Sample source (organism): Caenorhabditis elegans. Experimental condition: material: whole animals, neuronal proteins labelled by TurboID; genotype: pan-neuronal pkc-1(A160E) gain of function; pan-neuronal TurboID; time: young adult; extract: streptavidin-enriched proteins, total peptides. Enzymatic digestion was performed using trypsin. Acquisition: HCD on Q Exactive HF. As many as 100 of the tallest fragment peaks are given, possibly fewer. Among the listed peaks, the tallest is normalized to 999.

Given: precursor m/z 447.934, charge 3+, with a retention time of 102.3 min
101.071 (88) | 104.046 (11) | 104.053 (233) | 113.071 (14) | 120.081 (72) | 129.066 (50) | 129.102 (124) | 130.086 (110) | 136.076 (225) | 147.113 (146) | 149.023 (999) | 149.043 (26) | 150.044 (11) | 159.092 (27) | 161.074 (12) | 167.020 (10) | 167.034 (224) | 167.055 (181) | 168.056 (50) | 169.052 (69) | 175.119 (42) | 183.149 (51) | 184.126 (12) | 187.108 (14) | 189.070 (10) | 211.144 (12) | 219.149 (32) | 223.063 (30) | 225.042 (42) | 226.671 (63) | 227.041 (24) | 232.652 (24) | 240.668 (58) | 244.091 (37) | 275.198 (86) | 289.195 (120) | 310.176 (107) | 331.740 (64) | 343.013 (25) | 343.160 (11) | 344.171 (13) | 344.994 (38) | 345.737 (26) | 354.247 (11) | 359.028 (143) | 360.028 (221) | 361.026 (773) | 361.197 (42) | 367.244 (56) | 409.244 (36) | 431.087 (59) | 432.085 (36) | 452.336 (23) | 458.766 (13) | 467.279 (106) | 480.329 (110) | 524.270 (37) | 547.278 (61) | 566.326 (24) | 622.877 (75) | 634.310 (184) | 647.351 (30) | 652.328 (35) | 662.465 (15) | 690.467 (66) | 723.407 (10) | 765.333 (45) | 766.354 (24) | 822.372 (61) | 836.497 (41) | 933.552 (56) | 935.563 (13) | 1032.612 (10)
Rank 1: IPRLLTESERK (0.55)
Peak annotations:
147.113 → y1
566.326 → y9^2+
211.144 → b2
367.244 → b3
184.126 → b3^2+
480.329 → b4
240.668 → b4^2+
129.102 → y1-H2O
130.086 → y1-NH3
175.119 → b3-H2O^2+
183.149 → a2
452.336 → a4